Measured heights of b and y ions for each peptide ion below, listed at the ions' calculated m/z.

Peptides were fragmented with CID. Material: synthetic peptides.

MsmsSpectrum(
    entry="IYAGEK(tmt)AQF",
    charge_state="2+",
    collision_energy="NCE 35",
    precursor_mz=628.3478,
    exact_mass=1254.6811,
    data={277.155: (24, "b2"), 294.145: (8, "y2"), 348.192: (13, "b3"), 365.182: (6, "y3"), 405.213: (2, "b4"), 426.245: (1, "y5++"), 446.260: (12, "b6++"), 454.756: (6, "y6++"), 481.779: (25, "b7++"), 490.274: (84, "y7++"), 534.256: (8, "b5"), 545.808: (100, "b8++"), 571.806: (15, "y8++"), 722.440: (21, "y4"), 851.482: (7, "y5"), 891.514: (31, "b6"), 908.504: (32, "y6"), 962.551: (40, "b7"), 979.541: (31, "y7")}
)

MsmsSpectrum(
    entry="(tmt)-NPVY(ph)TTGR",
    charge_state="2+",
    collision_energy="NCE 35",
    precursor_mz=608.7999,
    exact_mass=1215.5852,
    data={175.119: (4, "y1"), 232.140: (7, "y2"), 333.188: (2, "y3"), 344.213: (75, "b1"), 434.236: (6, "y4"), 437.197: (5, "y7++"), 441.266: (2, "b2"), 540.334: (13, "b3"), 677.265: (8, "y5"), 776.334: (4, "y6"), 783.364: (11, "b4"), 873.387: (100, "y7"), 884.412: (6, "b5"), 985.459: (5, "b6"), 1042.481: (11, "b7")}
)

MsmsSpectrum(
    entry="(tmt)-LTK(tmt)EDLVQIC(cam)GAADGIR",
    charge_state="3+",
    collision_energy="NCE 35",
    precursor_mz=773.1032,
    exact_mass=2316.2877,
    data={230.629: (6, "y4++"), 288.203: (1, "y2"), 301.666: (1, "y6++"), 343.254: (6, "b1"), 345.224: (31, "y3"), 401.284: (3, "b3++"), 410.193: (1, "y8++"), 444.302: (2, "b2"), 460.251: (2, "y4"), 465.805: (6, "b4++"), 523.318: (100, "b5++"), 530.764: (2, "y10++"), 531.289: (6, "y5"), 579.860: (27, "b6++"), 602.326: (5, "y6"), 629.395: (32, "b7++"), 636.840: (2, "y12++"), 659.347: (16, "y7"), 693.424: (57, "b8++"), 694.354: (33, "y13++"), 749.966: (33, "b9++"), 758.875: (14, "y14++"), 801.560: (2, "b3"), 819.378: (26, "y8"), 829.981: (14, "b10++"), 858.492: (7, "b11++"), 894.010: (8, "b12++"), 929.529: (8, "b13++"), 930.602: (4, "b4"), 932.462: (20, "y9"), 937.504: (2, "y15++"), 987.043: (31, "b14++"), 988.028: (57, "y16++"), 1015.553: (11, "b15++"), 1045.629: (10, "b5"), 1060.520: (13, "y10"), 1072.095: (8, "b16++"), 1158.714: (3, "b6"), 1159.589: (7, "y11"), 1257.782: (8, "b7"), 1272.673: (24, "y12"), 1385.840: (3, "b8"), 1387.700: (7, "y13"), 1498.925: (2, "b9")}
)

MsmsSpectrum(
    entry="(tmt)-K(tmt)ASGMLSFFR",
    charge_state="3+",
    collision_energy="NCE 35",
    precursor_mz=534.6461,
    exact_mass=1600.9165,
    data={175.119: (15, "y1"), 294.218: (12, "b1++"), 322.187: (2, "y2"), 329.736: (10, "b2++"), 373.252: (10, "b3++"), 401.763: (17, "b4++"), 429.221: (4, "y7++"), 467.283: (44, "b5++"), 469.256: (4, "y3"), 508.255: (4, "y9++"), 523.825: (35, "b6++"), 556.288: (10, "y4"), 567.341: (100, "b7++"), 587.428: (2, "b1"), 640.875: (58, "b8++"), 669.372: (12, "y5"), 714.410: (40, "b9++"), 800.412: (4, "y6"), 802.519: (2, "b4"), 857.434: (10, "y7"), 933.559: (2, "b5"), 944.466: (8, "y8"), 1015.503: (10, "y9"), 1133.675: (2, "b7")}
)

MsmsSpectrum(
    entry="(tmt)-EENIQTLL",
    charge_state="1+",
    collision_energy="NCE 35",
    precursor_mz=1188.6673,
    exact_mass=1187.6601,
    data={359.213: (2, "b1"), 488.255: (12, "b2"), 587.376: (1, "y5"), 602.298: (25, "b3"), 715.382: (38, "b4"), 830.462: (1, "y7"), 843.441: (50, "b5"), 944.489: (65, "b6"), 1057.573: (100, "b7")}
)

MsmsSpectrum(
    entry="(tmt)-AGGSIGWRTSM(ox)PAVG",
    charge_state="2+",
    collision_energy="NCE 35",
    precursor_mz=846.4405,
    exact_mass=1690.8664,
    data={301.207: (21, "b1"), 343.198: (5, "y4"), 358.229: (5, "b2"), 415.250: (5, "b3"), 502.282: (10, "b4"), 507.788: (5, "b8++"), 558.312: (5, "b9++"), 601.828: (14, "b10++"), 615.366: (12, "b5"), 672.388: (21, "b6"), 675.345: (24, "b11++"), 723.872: (5, "b12++"), 759.390: (43, "b13++"), 808.924: (100, "b14++"), 858.467: (5, "b7"), 1014.568: (7, "b8"), 1020.493: (2, "y9"), 1077.515: (10, "y10"), 1190.599: (5, "y11"), 1202.648: (2, "b10"), 1334.652: (2, "y13"), 1349.683: (7, "b11"), 1391.674: (7, "y14")}
)

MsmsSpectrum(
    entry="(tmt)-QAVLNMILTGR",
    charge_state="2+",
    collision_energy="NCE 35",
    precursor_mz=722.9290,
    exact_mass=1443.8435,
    data={232.140: (3, "y2"), 333.188: (8, "y3"), 358.229: (62, "b1"), 402.723: (3, "y7++"), 429.266: (63, "b2"), 446.272: (15, "y4"), 508.800: (2, "y9++"), 528.334: (66, "b3"), 544.318: (6, "y10++"), 559.356: (12, "y5"), 641.418: (34, "b4"), 690.397: (63, "y6"), 755.461: (54, "b5"), 804.440: (43, "y7"), 886.502: (71, "b6"), 917.524: (82, "y8"), 999.586: (62, "b7"), 1016.592: (60, "y9"), 1087.629: (100, "y10"), 1112.670: (29, "b8"), 1213.718: (8, "b9"), 1270.739: (11, "b10")}
)

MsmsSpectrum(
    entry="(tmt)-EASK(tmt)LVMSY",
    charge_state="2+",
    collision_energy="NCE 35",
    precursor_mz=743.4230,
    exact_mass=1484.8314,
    data={269.113: (1, "y2"), 359.213: (8, "b1"), 430.250: (6, "b2"), 437.774: (17, "b4++"), 494.316: (48, "b5++"), 517.282: (4, "b3"), 528.802: (1, "y7++"), 543.850: (100, "b6++"), 609.370: (83, "b7++"), 612.306: (1, "y5"), 652.886: (54, "b8++"), 874.540: (3, "b4"), 969.564: (3, "y6"), 987.624: (4, "b5"), 1056.596: (6, "y7"), 1086.692: (5, "b6"), 1127.633: (10, "y8")}
)

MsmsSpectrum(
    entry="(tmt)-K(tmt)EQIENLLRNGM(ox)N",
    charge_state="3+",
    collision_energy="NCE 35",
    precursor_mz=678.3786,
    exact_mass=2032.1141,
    data={358.739: (2, "b2++"), 422.768: (2, "b3++"), 479.310: (1, "b4++"), 543.832: (2, "b5++"), 600.853: (3, "b6++"), 657.395: (100, "b7++"), 659.333: (1, "y11++"), 713.937: (1, "b8++"), 877.520: (1, "b11++")}
)

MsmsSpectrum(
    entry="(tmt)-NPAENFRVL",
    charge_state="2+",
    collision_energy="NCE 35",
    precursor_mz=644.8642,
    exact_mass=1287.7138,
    data={231.170: (2, "y2"), 344.213: (58, "b1"), 387.271: (2, "y3"), 441.266: (3, "b2"), 473.261: (1, "y8++"), 512.303: (20, "b3"), 529.783: (100, "b7++"), 534.340: (4, "y4"), 579.317: (19, "b8++"), 648.383: (8, "y5"), 755.389: (20, "b5"), 777.425: (5, "y6"), 848.462: (4, "y7"), 902.457: (9, "b6"), 945.515: (84, "y8")}
)

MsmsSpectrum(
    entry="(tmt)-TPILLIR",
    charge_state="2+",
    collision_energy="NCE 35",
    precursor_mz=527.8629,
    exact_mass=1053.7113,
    data={175.119: (22, "y1"), 288.203: (100, "y2"), 331.218: (39, "b1"), 401.287: (3, "y3"), 514.371: (4, "y4"), 541.355: (8, "b3"), 654.439: (31, "b4"), 724.508: (78, "y6"), 767.523: (50, "b5"), 880.607: (29, "b6")}
)